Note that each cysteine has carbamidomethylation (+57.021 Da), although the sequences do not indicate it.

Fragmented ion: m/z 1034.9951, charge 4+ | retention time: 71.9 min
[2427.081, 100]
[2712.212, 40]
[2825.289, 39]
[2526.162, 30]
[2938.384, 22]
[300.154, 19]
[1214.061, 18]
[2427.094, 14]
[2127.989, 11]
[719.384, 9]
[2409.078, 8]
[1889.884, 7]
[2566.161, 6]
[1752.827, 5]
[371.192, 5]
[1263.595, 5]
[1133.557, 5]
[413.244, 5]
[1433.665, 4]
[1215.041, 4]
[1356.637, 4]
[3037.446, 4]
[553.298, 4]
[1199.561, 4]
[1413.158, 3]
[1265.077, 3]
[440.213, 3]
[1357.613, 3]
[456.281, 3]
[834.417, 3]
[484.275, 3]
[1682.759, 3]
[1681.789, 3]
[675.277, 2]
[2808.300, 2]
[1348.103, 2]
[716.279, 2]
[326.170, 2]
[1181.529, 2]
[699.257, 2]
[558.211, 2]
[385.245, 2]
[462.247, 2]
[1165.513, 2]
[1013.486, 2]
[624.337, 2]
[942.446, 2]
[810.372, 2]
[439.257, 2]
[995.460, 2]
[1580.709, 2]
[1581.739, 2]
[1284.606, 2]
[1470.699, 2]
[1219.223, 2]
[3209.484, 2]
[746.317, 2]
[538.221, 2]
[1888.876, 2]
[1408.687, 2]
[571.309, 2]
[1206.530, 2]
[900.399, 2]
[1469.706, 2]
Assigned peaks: 462.247 y3; 719.384 y5; 834.417 y6; 1133.557 y9; 1433.665 y12; 1580.709 y13; 1681.789 y14; 1752.827 y15; 1889.884 y16; 2127.989 y18; 1165.513 y20^2; 2427.094 y21; 1214.061 y21^2; 2526.162 y22; 1263.595 y22^2; 2712.212 y23; 1356.637 y23^2; 2825.289 y24; 1413.158 y24^2; 942.446 y24^3; 2938.384 y25; 1469.706 y25^2; 3037.446 y26; 300.154 b3; 413.244 b4; 484.275 b5; 571.309 b6; 1199.561 b13; 1888.876 b36^2; 2409.078 y21-18; 1348.103 y23-17^2; 2808.300 y24-17; 553.298 b6-18; 624.337 b7-18; 1181.529 b13-18; 1408.687 b15-17; 385.245 a4; 456.281 a5
Peptide candidates: {"GELLASAGDDGNVILWVPSDTHHATFGNEGLEDKETWR": 0.99}
Mods: none; Calculated monoisotopic mass: 4135.9512 Da; Explained intensity: 65%; Taxon: Sordaria macrospora; Order not fixed by the main ion series: G1-L3, A7-N12, S19-D20, T21-H22, G27-E29, G30-E32, K34-E35, W37-R38

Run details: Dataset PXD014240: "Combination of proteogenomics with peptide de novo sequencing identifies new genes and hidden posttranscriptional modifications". Organism: Sordaria macrospora. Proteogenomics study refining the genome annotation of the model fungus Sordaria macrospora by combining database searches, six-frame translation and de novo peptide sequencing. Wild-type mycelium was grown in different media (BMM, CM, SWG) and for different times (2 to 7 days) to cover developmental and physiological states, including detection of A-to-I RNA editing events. Proteins were cut into peptides with trypsin.